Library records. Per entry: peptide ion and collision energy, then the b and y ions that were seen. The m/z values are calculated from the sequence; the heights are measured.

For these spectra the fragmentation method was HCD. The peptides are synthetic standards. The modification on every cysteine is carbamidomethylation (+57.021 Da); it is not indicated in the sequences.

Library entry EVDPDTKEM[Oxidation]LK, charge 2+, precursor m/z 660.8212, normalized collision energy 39
1092.524 | 122 (y9);
977.497 | 512 (y8);
880.444 | 463 (y7);
765.417 | 609 (y6);
664.370 | 268 (y5);
546.766 | 97 (y9²⁺);
536.275 | 463 (y4);
489.252 | 999 (y8²⁺);
440.726 | 122 (y7²⁺);
407.232 | 317 (y3);
383.212 | 219 (y6²⁺);
344.145 | 49 (b3);
332.689 | 24 (y5²⁺);
260.197 | 219 (y2);
229.118 | 195 (b2);
147.113 | 439 (y1)

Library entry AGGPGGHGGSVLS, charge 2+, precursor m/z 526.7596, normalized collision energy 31
947.469 | 140 (b12);
924.453 | 20 (y11);
867.432 | 30 (y10);
834.385 | 999 (b11);
770.379 | 20 (y9);
735.317 | 190 (b10);
648.285 | 50 (b9);
591.263 | 20 (b8);
534.242 | 70 (b7);
474.238 | 30 (b12²⁺);
434.220 | 40 (y10²⁺);
417.696 | 110 (b11²⁺);
219.134 | 360 (y2);
186.087 | 30 (b3);
129.066 | 40 (b2);
106.050 | 200 (y1)

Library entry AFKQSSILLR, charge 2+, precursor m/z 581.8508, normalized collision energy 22
988.583 | 40 (b9);
944.589 | 140 (y8);
875.499 | 30 (b8);
816.494 | 679 (y7);
762.414 | 30 (b7);
688.435 | 410 (y6);
649.330 | 20 (b6);
601.403 | 130 (y5);
562.298 | 50 (b5);
546.332 | 130 (y9²⁺);
514.371 | 40 (y4);
475.266 | 160 (b4);
472.798 | 999 (y8²⁺);
401.287 | 70 (y3);
347.208 | 140 (b3);
288.203 | 40 (y2);
219.113 | 70 (b2);
175.119 | 90 (y1)

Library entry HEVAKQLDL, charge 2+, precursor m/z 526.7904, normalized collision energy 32
921.479 | 40 (b8);
915.515 | 190 (y8);
806.452 | 90 (b7);
786.472 | 290 (y7);
693.368 | 210 (b6);
687.404 | 160 (y6);
616.366 | 140 (y5);
565.309 | 370 (b5);
488.271 | 70 (y4);
461.243 | 729 (b8²⁺);
437.214 | 420 (b4);
403.730 | 500 (b7²⁺);
366.177 | 310 (b3);
360.213 | 50 (y3);
347.188 | 240 (b6²⁺);
283.158 | 10 (b5²⁺);
267.109 | 999 (b2);
247.129 | 290 (y2);
132.102 | 90 (y1)

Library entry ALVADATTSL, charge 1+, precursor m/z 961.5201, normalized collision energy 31
642.346 | 320 (b7);
607.293 | 60 (y6);
541.298 | 579 (b6);
470.261 | 749 (b5);
421.229 | 80 (y4);
355.234 | 400 (b4);
320.182 | 130 (y3);
284.197 | 999 (b3);
219.134 | 170 (y2);
185.128 | 779 (b2)

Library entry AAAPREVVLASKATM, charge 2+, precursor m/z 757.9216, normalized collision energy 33
1264.737 | 50 (b13);
1193.700 | 160 (b12);
1065.605 | 739 (b11);
978.573 | 869 (b10);
907.536 | 529 (b9);
794.452 | 380 (b8);
695.383 | 80 (b7);
683.396 | 370 (b14²⁺);
632.872 | 999 (b13²⁺);
608.307 | 60 (y6);
596.315 | 40 (b6);
537.270 | 100 (y5);
467.272 | 40 (b5);
454.272 | 130 (b9²⁺);
450.238 | 90 (y4);
397.730 | 70 (b8²⁺);
322.143 | 30 (y3);
251.106 | 110 (y2);
214.119 | 50 (b3);
150.058 | 80 (y1);
143.081 | 80 (b2)

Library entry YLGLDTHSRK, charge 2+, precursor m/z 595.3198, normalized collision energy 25
1043.527 | 30 (b9);
913.485 | 869 (y8);
856.464 | 60 (y7);
800.394 | 80 (b7);
743.379 | 390 (y6);
663.335 | 50 (b6);
628.353 | 310 (y5);
562.287 | 130 (b5);
527.305 | 110 (y4);
522.267 | 150 (b9²⁺);
513.788 | 340 (y9²⁺);
457.246 | 999 (y8²⁺);
447.260 | 30 (b4);
428.735 | 50 (y7²⁺);
390.246 | 100 (y3);
334.176 | 250 (b3);
303.214 | 30 (y2);
277.155 | 350 (b2);
147.113 | 150 (y1)

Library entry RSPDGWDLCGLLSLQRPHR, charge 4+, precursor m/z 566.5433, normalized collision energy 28
927.432 | 130 (b8);
814.348 | 430 (b7);
782.922 | 230 (y13²⁺);
725.409 | 270 (y12²⁺);
699.321 | 80 (b6);
668.867 | 999 (y11²⁺);
588.852 | 779 (y10²⁺);
560.341 | 80 (y9²⁺);
544.235 | 10 (b9²⁺);
522.284 | 10 (y13³⁺);
513.242 | 160 (b5);
503.799 | 150 (y8²⁺);
483.942 | 70 (y12³⁺);
464.220 | 50 (b8²⁺);
456.220 | 60 (b4);
447.257 | 90 (y7²⁺);
446.247 | 140 (y11³⁺);
409.231 | 20 (y3);
407.678 | 60 (b7²⁺);
350.164 | 60 (b6²⁺);
244.140 | 20 (b2);
175.119 | 40 (y1)